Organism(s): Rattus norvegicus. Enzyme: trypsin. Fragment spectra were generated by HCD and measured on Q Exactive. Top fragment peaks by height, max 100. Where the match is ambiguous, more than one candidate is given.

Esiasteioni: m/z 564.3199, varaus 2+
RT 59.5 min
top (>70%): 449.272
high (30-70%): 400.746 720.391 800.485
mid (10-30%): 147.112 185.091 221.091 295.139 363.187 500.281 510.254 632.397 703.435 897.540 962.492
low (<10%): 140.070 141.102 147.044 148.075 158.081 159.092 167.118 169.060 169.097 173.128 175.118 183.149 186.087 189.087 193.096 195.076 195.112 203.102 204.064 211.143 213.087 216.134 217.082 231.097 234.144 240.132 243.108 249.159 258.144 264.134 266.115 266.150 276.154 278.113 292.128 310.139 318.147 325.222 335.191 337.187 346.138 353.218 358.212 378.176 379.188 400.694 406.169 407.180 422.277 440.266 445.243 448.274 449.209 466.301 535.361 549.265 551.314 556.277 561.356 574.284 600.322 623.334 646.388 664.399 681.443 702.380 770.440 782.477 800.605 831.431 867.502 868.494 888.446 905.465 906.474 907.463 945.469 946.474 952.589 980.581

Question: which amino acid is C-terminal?
K, lysine.

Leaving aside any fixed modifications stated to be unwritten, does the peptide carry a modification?
No modifications to list.

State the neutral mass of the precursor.
A neutral mass of 1126.625 Da follows from (m/z − 1.00728) × 2.

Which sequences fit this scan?
ETPPAALITSK (confidence 0.99)

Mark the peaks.
141.102  internal-PA-CO
147.112  y(1)
167.118  internal-PP-CO
169.097  internal-PA
189.087  internal-TS
195.112  internal-PP
203.102  a(2)
213.087  b(2)-H2O
216.134  y(2)-H2O
231.097  b(2)
234.144  y(2)
240.132  internal-PAA
266.150  internal-PPA
310.139  b(3)-H2O
335.191  y(3)
337.187  internal-PPAA
353.218  internal-PAAL
400.746  y(8)++
440.266  y(9)-H2O++
448.274  y(4)
449.272  y(9)++
466.301  internal-PAALI
549.265  b(6)-H2O
561.356  y(5)
632.397  y(6)
703.435  y(7)
782.477  y(8)-H2O
800.485  y(8)
897.540  y(9)
980.581  y(10)-H2O

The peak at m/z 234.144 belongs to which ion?
That peak, m/z 234.144, is y(2): the last 2 residues (SK), charge 1+.

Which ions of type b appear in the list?
b2.